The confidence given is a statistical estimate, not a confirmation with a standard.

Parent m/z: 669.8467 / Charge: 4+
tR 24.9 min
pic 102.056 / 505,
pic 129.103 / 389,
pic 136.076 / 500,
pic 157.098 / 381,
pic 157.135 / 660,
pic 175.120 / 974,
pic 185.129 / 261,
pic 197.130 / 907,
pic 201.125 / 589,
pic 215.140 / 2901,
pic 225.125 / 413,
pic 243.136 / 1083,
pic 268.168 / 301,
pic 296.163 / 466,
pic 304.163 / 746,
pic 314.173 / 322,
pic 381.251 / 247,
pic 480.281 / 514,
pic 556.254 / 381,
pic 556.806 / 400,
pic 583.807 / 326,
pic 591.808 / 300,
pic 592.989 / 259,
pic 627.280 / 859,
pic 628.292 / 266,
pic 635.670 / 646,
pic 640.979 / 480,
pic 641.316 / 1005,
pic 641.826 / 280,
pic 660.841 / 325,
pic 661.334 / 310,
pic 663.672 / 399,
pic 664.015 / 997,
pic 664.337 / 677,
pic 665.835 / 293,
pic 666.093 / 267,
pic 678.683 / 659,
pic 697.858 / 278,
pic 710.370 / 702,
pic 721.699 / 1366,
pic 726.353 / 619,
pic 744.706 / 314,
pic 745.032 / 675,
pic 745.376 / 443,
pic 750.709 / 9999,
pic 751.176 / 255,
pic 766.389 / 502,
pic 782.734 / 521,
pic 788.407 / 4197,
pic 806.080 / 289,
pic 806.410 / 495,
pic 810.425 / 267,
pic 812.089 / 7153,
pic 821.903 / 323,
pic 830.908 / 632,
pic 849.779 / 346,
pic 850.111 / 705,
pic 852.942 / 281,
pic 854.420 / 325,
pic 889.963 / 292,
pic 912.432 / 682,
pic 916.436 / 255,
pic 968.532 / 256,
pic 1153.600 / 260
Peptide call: ELALSEEERTVYARLPEEEKER
Assignment confidence: 0.99
Mods: none | Precursor error: +6.5 ppm | Matched intensity: 66% | Bonds covered: 12 of 21 | Protein match: VWA containing CoxE protein (DEACI_0221, A0A8S0W9V6) | Position in protein: 111-132 | Species: Acididesulfobacillus acetoxydans | Observed mass: 2675.358 Da | Residues the ladder does not order: E8-R9, T10-V11, Y12-L15, P16-K20
Peak labels:
102.056 a1
136.076 immonium Y
157.135 int LA-CO
175.120 y1
185.129 int LA
201.125 int LS
215.140 a2
225.125 b2-H2O
243.136 b2
296.163 b3-H2O
304.163 y2
314.173 b3
635.670 y15^3
678.683 y16^3
710.370 y11^2
721.699 y17^3
750.709 y18^3
788.407 y19^3
810.425 y13^2
812.089 y20^3
849.779 y21^3
850.111 y21^3 iso1
916.436 y7

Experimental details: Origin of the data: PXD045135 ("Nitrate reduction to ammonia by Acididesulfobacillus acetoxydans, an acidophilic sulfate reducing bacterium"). The specimen is from Acididesulfobacillus acetoxydans. Experimental condition: strain: DSM 29876; material: cells; medium: anoxic basal medium with glycerol and yeast extract; time: mid-exponential phase; treatment: nitrate as electron acceptor (20 mM nitrate). Proteolysis: trypsin. Measured on Orbitrap Exploris 480 (HCD).